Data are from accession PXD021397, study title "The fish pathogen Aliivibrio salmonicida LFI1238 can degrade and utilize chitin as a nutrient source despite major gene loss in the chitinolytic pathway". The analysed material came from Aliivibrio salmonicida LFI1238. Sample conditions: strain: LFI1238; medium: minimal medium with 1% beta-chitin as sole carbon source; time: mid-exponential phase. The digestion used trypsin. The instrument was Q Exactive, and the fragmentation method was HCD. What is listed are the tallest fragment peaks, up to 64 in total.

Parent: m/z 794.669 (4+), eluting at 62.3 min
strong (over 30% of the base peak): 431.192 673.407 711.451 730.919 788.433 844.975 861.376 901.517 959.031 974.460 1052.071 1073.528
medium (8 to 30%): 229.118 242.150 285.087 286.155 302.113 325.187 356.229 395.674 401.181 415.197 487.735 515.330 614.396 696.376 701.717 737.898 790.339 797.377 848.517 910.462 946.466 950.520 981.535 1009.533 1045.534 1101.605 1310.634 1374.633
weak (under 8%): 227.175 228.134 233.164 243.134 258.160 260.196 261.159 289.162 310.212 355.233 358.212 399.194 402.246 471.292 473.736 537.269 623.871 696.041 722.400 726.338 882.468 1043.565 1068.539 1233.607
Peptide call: M[Oxidation]VEREEAIVWDILDDVIREHPVLLNR
Confidence in the match: firm, 99%
Also possible: none found
PTMs: oxidation on M1 | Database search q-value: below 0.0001 | Protein: DNA-directed RNA polymerase subunit beta' (rpoC, B6ENR2) | Precursor neutral mass: 3174.647 Da | Stretches of unproven order: M1-E6, I17-E19, N25-R26
Fragment annotation: 289.162 y2 +NR, 402.246 y3 +L, 515.330 y4 +L, 614.396 y5 +V, 711.451 y6 +P, 356.229 y6(2+), 848.517 y7 +H, 623.871 y10(2+) +IRE, 673.407 y11(2+) +V, 730.919 y12(2+) +D, 788.433 y13(2+) +D, 844.975 y14(2+) +L, 901.517 y15(2+) +I, 959.031 y16(2+) +D, 1052.071 y17(2+) +W, 701.717 y17(3+), 1101.605 y18(2+) +V, 790.339 b6, 395.674 b6(2+), 861.376 b7 +A, 431.192 b7(2+), 974.460 b8 +I, 487.735 b8(2+), 1073.528 b9 +V, 537.269 b9(2+), 1374.633 b11 +WD, 722.400 y12-NH3(2+), 950.520 y16-NH3(2+), 1043.565 y17-NH3(2+), 726.338 b6-CH4SO, 797.377 b7-CH4SO, 910.462 b8-CH4SO, 1009.533 b9-CH4SO, 1310.634 b11-CH4SO, 946.466 a8, 1045.534 a9, 227.175 internal-IL, 228.134 internal-LN, 229.118 internal-VE, 258.160 internal-VW-CO, 286.155 internal-VW, 302.113 internal-WD, 310.212 internal-PVL, 401.181 internal-VWD, 415.197 internal-WDI